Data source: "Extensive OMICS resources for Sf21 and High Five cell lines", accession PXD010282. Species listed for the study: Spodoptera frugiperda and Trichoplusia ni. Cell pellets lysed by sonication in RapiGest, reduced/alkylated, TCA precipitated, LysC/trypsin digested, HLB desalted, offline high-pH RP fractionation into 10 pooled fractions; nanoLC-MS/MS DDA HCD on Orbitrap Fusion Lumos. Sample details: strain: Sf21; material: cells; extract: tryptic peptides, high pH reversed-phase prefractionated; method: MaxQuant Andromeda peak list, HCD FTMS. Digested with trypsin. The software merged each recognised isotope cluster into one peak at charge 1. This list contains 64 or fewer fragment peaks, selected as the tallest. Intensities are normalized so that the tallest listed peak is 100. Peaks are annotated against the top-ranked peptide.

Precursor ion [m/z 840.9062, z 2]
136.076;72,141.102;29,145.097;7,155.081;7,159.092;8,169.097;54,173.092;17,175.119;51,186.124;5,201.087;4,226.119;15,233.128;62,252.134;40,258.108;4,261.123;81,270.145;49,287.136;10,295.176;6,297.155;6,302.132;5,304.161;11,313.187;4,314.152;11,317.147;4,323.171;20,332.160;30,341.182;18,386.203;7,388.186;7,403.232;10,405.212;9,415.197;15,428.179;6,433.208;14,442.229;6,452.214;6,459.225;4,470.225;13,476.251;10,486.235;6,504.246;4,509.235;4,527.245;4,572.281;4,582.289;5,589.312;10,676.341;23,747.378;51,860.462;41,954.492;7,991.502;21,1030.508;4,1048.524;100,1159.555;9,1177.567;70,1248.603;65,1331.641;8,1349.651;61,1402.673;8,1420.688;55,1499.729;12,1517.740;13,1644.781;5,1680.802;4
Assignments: y1 +R = 175.119, y2 +E = 304.161, y3 +V = 403.232, y4 +W = 589.312, y5 +S = 676.341, y6 +A = 747.378, y7 +I = 860.462, y8 +M = 991.502, y9 +G = 1048.524, y10 +E = 1177.567, y11 +A = 1248.603, y12 +T = 1349.651, y13 +A = 1420.688, y14 +P = 1517.740, b2 +YP = 261.123, b3 +A = 332.160, b4 +T = 433.208, b5 +A = 504.246, y2-NH3 = 287.136, y3-NH3 = 386.203, y4-NH3 = 572.281, y9-H2O = 1030.508, y10-H2O = 1159.555, y12-H2O = 1331.641, y13-H2O = 1402.673, y14-H2O = 1499.729, b3-H2O = 314.152, b4-H2O = 415.197, b5-H2O = 486.235, a2 = 233.128, a4 = 405.212, a5 = 476.251, precursor = 1680.802, internal PA-CO = 141.102, internal AT-CO = 145.097, internal AT-H2O = 155.081, internal PA = 169.097, internal AT = 173.092, internal AE = 201.087, internal PAT-H2O = 252.134, internal AEG = 258.108, internal PAT = 270.145, internal PATA = 341.182, internal PATAE = 470.225, internal PATAEG = 527.245, imm(Y) = 136.076, imm(W) = 159.092
Best hit: YPATAEGMIASWVER [0.99]
Mods: none; Backbone bonds with an ion: 14 of 14; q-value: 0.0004; Order not fixed by the main ion series: none